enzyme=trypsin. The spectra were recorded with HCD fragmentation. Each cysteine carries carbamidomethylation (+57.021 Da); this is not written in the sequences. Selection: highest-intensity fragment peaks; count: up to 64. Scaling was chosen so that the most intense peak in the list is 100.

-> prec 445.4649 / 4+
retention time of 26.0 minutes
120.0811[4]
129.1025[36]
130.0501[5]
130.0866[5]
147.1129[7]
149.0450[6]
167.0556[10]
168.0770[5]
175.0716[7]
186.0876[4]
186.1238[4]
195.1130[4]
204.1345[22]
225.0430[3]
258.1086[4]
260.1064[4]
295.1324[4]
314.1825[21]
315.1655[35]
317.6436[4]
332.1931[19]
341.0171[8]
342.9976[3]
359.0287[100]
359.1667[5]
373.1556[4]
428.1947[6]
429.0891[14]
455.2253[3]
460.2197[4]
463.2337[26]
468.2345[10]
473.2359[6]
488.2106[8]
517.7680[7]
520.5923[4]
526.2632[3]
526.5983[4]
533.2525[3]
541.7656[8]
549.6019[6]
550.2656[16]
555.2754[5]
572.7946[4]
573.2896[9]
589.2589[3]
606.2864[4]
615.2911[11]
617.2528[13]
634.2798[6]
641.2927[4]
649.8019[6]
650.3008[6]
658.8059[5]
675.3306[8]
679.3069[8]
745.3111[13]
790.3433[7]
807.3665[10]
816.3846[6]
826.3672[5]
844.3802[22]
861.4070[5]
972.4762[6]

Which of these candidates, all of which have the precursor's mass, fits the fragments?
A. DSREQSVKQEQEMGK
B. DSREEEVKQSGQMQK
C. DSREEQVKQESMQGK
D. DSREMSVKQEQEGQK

C = DSREEQVKQESMQGK.

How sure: near certain
Fragment matches:
- y(1)-H2O, 129.1025
- y(1)-NH3, 130.0866
- y(1), 147.1129
- a(2), 175.0716
- int. QG, 186.0876
- y(2)-H2O, 186.1238
- y(2), 204.1345
- int. EQ, 258.1086
- int. MQ, 260.1064
- y(3)-H2O, 314.1825
- y(3)-NH3, 315.1655
- y(3), 332.1931
- b(3), 359.1667
- b(6)++, 373.1556
- y(4), 463.2337
- y(8)++, 468.2345
- int. KQES, 473.2359
- b(4), 488.2106
- y(9)++, 517.7680
- y(13)+++, 526.2632
- y(13)+++ M+1, 526.5983
- b(9)-H2O++, 541.7656
- y(5), 550.2656
- y(14)+++, 555.2754
- y(10)-H2O++, 572.7946
- y(10)-NH3++, 573.2896
- a(5), 589.2589
- b(10)-H2O++, 606.2864
- b(10)++, 615.2911
- b(5), 617.2528
- b(11)-H2O++, 649.8019
- b(11)-NH3++, 650.3008
- b(11)++, 658.8059
- y(6), 679.3069
- b(6), 745.3111
- y(7)-NH3, 790.3433
- y(7), 807.3665
- a(7), 816.3846
- b(7)-H2O, 826.3672
- b(7), 844.3802
- b(8), 972.4762